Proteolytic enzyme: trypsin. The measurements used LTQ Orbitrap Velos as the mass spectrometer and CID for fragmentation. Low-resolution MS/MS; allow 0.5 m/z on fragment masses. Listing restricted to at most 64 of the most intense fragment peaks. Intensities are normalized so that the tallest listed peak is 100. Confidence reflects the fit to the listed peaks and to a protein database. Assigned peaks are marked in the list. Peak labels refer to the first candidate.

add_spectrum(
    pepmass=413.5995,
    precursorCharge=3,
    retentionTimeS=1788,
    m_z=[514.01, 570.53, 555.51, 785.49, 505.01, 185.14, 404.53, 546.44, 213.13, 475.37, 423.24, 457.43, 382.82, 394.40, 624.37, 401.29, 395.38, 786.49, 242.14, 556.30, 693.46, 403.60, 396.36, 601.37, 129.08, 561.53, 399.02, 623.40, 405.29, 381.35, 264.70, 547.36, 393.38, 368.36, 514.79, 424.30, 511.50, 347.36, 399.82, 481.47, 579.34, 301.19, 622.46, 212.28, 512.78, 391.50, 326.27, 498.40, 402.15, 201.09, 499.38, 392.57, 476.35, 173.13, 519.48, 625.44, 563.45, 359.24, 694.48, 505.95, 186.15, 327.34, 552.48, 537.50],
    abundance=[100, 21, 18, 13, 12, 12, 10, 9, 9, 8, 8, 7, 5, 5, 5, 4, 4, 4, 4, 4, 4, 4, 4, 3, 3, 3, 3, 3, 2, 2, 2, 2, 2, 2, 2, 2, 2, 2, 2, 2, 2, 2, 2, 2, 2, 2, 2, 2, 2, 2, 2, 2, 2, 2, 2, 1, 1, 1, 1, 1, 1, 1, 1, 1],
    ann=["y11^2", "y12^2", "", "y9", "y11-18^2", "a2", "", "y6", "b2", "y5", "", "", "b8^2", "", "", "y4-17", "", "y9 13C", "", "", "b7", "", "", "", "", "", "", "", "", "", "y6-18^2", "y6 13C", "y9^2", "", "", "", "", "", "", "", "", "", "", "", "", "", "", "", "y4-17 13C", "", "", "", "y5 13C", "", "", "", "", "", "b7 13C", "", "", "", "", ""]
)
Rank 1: VLIKPAAAGTGLK, probability 50% or VLLKPAAAGTGLK, probability 50%
The sequence fits with Ile and with Leu.
Neutral mass: 1237.777 Da